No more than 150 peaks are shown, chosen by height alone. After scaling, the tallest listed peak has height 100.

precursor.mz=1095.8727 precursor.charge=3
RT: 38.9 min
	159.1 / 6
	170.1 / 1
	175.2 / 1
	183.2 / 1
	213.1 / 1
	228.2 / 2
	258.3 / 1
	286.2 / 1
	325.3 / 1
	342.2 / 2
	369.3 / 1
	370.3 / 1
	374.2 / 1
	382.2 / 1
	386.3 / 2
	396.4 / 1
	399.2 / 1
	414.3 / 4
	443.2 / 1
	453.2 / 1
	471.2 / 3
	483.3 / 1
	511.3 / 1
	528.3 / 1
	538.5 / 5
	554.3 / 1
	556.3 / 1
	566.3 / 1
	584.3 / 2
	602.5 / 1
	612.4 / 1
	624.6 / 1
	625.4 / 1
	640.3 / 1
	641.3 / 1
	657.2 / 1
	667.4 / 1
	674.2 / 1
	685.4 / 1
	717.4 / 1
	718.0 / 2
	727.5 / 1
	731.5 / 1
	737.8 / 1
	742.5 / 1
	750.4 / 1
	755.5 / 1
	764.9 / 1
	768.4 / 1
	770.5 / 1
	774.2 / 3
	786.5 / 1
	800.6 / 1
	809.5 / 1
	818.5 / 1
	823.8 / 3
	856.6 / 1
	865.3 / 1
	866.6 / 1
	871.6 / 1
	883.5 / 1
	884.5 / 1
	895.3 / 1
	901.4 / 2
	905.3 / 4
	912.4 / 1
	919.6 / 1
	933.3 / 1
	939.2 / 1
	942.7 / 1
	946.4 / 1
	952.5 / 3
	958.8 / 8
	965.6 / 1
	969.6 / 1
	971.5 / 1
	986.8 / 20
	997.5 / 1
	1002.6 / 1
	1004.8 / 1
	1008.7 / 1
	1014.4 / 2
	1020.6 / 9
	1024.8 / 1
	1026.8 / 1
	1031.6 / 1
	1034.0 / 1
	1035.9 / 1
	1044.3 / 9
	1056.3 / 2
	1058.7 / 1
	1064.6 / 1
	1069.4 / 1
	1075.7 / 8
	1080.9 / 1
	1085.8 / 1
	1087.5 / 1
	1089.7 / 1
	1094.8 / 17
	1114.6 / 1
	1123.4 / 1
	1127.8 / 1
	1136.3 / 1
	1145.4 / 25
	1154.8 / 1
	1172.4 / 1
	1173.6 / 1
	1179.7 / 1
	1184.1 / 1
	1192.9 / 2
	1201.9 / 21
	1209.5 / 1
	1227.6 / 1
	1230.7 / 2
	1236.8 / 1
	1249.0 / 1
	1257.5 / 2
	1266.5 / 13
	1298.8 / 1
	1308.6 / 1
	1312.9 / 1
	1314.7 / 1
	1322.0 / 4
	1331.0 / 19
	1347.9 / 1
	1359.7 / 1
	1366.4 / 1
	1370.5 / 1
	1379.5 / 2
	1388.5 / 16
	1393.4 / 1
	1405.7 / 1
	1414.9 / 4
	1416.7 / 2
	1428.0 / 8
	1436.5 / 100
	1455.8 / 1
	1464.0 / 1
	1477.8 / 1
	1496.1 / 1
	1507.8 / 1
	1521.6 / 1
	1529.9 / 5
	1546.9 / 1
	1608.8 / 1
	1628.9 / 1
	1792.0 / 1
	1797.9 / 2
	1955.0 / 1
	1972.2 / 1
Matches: {"AGVWPDEELTTDYYVLSVGDTRSEATALAR": 0.99}
Modified residues: none
Chemical formula: C144H221N37O51
Calculated monoisotopic mass: 3284.5837 Da
Error: +3.8 ppm
Explained intensity: 65%
Bonds covered: 12 of 29
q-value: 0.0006
Measured neutral mass: 3284.596 Da
Order taken from the database: A1-W4, L16-D20, T21-R30
Identified fragments: 1075.7 y10, 538.5 y10²⁺, 774.2 y15²⁺, 823.8 y16²⁺, 905.3 y17²⁺, 986.8 y18²⁺, 1044.3 y19²⁺, 1145.4 y21²⁺, 1201.9 y22²⁺, 1266.5 y23²⁺, 1331.0 y24²⁺, 1388.5 y25²⁺, 1436.5 y26²⁺, 414.3 b4, 584.3 y6-H2O, 1416.7 y14-NH3, 1192.9 y22-H2O²⁺, 386.3 a4, 159.1 W immonium

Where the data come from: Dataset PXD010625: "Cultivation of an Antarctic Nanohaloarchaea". The sample: run type: fraction series; organism: Candidatus Nanohaloarchaeum antarcticus with Halorubrum lacusprofundi (enrichment co-culture); material: cells (whole cell protein extract); extract: SDS-PAGE gel slice, in-gel trypsin digest; fraction: gel slice 52-95 kDa. The proteins were cleaved with trypsin. Acquisition was done on Orbitrap Fusion Lumos. Low-resolution MS/MS; allow 0.5 m/z on fragment masses.